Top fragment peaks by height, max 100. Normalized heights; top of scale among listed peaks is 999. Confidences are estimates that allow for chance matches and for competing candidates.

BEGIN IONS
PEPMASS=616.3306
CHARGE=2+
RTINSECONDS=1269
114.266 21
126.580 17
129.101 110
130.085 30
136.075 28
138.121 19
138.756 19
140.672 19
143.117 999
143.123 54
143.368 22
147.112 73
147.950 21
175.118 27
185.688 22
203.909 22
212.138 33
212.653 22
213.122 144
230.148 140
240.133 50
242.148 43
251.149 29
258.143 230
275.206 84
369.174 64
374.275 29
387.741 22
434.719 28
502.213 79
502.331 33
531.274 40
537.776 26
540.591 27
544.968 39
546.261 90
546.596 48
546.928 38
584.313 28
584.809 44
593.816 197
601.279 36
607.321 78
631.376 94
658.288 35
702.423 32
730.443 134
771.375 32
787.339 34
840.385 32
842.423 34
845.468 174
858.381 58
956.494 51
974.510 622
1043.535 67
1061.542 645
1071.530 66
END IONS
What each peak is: 129.101 (y1-H2O) | 130.085 (y1-NH3) | 143.117 (a1) | 147.112 (y1) | 230.148 (a2) | 240.133 (b2-H2O) | 258.143 (b2) | 275.206 (y2) | 369.174 (b3-H2O) | 374.275 (y3) | 502.213 (b4) | 502.331 (y4) | 531.274 (y9 2+) | 601.279 (b5) | 607.321 (precursor-H2O 2+) | 631.376 (y5) | 730.443 (y6) | 845.468 (y7) | 858.381 (b7) | 956.494 (y8-H2O) | 974.510 (y8) | 1043.535 (y9-H2O) | 1061.542 (y9)
Interpretation: [Carbamidomethyl]-LSEDVEQVKK
Confidence in the match: tentative

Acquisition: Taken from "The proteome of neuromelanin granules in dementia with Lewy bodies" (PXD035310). The sample was sourced from Homo sapiens. The digest was prepared with trypsin. Spectra were recorded on Orbitrap Fusion Lumos using HCD fragmentation.